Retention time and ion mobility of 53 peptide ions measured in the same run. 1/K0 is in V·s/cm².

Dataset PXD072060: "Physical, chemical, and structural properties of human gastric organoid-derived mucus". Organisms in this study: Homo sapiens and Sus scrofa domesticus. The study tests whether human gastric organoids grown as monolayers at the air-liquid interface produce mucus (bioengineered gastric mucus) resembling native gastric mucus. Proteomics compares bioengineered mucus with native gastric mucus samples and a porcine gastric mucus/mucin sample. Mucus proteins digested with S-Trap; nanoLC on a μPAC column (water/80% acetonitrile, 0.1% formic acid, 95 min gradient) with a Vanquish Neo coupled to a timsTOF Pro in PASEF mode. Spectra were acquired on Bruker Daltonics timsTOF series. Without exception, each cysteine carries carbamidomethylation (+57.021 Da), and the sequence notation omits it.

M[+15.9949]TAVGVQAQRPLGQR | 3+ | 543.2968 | 36.7 min | 0.755
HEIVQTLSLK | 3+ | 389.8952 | 28.0 min | 0.684
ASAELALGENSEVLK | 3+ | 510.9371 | 34.7 min | 0.768
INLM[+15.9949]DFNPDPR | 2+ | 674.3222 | 37.2 min | 0.919
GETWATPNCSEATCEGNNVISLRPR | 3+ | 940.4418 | 40.2 min | 0.971
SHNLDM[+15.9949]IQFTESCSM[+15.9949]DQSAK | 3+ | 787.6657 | 28.5 min | 0.864
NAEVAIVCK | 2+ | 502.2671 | 17.6 min | 0.787
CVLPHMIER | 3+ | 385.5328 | 27.8 min | 0.742
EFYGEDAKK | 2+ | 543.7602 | 10.3 min | 0.810
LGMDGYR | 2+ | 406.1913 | 16.9 min | 0.710
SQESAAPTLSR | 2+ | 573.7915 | 13.3 min | 0.835
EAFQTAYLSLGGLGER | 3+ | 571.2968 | 50.0 min | 0.836
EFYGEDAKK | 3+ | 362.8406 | 10.4 min | 0.666
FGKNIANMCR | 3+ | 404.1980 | 19.5 min | 0.736
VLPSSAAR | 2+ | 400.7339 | 9.3 min | 0.719
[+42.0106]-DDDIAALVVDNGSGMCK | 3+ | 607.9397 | 48.6 min | 0.840
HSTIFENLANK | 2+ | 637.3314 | 27.8 min | 0.876
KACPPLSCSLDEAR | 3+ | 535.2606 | 23.7 min | 0.754
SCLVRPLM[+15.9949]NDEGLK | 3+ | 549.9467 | 28.1 min | 0.741
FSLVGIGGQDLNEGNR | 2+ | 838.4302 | 42.3 min | 1.032
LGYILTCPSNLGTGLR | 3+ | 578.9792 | 47.1 min | 0.814
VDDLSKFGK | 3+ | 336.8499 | 18.0 min | 0.688
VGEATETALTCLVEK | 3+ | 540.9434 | 40.5 min | 0.800
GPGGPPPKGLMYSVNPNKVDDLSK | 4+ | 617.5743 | 38.7 min | 0.832
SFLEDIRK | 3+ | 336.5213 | 27.6 min | 0.636
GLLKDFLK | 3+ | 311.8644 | 39.1 min | 0.668
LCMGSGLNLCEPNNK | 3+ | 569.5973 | 34.5 min | 0.806
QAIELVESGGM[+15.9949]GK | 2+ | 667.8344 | 23.1 min | 0.896
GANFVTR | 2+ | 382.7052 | 11.0 min | 0.713
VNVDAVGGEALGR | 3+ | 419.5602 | 27.8 min | 0.739
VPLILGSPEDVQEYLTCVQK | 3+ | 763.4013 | 61.5 min | 0.945
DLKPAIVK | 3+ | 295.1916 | 18.5 min | 0.662
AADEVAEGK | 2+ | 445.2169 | 3.3 min | 0.743
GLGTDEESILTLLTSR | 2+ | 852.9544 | 65.5 min | 1.047
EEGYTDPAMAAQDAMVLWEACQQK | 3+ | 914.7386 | 61.4 min | 1.057
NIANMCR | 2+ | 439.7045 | 11.3 min | 0.742
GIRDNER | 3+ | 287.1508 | 2.1 min | 0.634
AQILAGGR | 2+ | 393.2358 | 10.9 min | 0.723
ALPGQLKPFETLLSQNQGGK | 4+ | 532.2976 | 54.3 min | 0.797
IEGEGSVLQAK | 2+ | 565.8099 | 19.4 min | 0.859
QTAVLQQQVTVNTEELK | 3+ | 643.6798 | 35.5 min | 0.877
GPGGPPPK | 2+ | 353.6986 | 2.4 min | 0.685
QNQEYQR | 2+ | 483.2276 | 2.3 min | 0.792
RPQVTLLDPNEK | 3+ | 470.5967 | 26.2 min | 0.717
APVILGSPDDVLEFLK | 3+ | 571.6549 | 67.7 min | 0.801
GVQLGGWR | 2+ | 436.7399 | 26.5 min | 0.739
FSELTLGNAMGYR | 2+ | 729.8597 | 42.3 min | 0.949
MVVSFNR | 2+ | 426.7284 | 23.7 min | 0.736
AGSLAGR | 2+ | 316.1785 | 2.0 min | 0.686
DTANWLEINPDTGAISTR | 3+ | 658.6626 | 47.0 min | 0.882
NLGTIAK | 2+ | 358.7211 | 11.3 min | 0.704
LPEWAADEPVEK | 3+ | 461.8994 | 32.4 min | 0.721
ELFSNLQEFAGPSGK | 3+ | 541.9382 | 45.9 min | 0.783